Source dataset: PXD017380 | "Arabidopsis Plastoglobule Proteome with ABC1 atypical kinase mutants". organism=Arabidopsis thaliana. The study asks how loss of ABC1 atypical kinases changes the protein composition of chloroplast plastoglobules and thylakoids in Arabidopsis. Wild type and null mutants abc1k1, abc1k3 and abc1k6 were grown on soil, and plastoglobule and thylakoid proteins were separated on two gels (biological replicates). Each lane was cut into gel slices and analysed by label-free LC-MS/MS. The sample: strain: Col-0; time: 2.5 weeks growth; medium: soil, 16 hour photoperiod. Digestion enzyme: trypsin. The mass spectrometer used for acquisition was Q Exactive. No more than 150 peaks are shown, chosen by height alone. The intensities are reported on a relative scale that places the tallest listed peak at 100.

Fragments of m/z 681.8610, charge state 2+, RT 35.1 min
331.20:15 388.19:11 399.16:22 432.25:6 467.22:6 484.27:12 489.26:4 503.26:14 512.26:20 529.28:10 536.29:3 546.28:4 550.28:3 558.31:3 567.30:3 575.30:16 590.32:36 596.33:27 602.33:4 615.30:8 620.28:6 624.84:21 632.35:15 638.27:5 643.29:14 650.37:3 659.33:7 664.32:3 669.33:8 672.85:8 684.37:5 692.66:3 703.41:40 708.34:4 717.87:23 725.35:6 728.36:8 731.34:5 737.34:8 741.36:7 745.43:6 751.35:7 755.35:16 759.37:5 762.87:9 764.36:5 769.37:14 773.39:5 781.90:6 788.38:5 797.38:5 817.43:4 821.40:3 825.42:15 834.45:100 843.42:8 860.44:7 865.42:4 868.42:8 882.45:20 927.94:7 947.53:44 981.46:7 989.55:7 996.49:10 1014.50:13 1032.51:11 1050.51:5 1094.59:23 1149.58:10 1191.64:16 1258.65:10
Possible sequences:
1. NGPFIMLSATKPS: almost certain, 99%
Chemical formula: C61H99N15O18S
Calculated mass: 1361.7013 Da
Precursor error: +4.5 ppm
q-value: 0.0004
Measured neutral mass: 1361.707 Da
Order taken from the database: K11-S13
Marked peaks:
331.20 y3
432.25 y4
489.26 int(PFIM)
512.26 b5-NH3
529.28 b5
590.32 y6
596.33 y11²⁺
624.84 y12²⁺
643.29 b6-NH3
672.85 p-H2O²⁺
703.41 y7
773.39 b7
817.43 y8-NH3
834.45 y8
843.42 b8-NH3
860.44 b8
947.53 y9
1014.50 b10-H2O
1032.51 b10
1094.59 y10
1191.64 y11